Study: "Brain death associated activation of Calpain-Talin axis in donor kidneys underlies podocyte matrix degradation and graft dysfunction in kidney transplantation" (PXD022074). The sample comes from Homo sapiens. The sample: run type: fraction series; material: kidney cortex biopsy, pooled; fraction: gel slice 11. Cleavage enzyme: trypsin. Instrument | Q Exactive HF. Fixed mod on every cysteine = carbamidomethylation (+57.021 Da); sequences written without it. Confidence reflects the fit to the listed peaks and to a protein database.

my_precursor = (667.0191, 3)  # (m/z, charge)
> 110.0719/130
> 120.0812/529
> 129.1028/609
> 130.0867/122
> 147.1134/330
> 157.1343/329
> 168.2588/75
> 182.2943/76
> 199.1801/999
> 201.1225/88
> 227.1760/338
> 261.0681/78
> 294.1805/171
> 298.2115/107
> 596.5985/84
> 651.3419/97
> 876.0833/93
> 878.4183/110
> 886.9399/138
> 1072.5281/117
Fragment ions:
- y(1), 147.11
- y(2), 294.18
- y(9), 1072.53
- y(11) 2+, 651.34
- y(16) 2+, 886.94
- b(2), 227.18
- b(3), 298.21
- y(1)-H2O, 129.10
- y(1)-NH3, 130.09
- y(16)-NH3 2+, 878.42
- a(2), 199.18
- imm F, 120.08
Candidate peptides:
#1 IIALDGDTKNSTFSEIFK | 0.90
PTMs: none
Elemental formula: C90H143N21O30
Monoisotopic mass: 1998.0310 Da
Mass error: +2.2 ppm
Share of listed intensity explained: 79%
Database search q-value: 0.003
Species: Homo sapiens
Measured neutral mass: 1998.035 Da
Order not fixed by the main ion series: L4-D7, T8-K9, N10-I16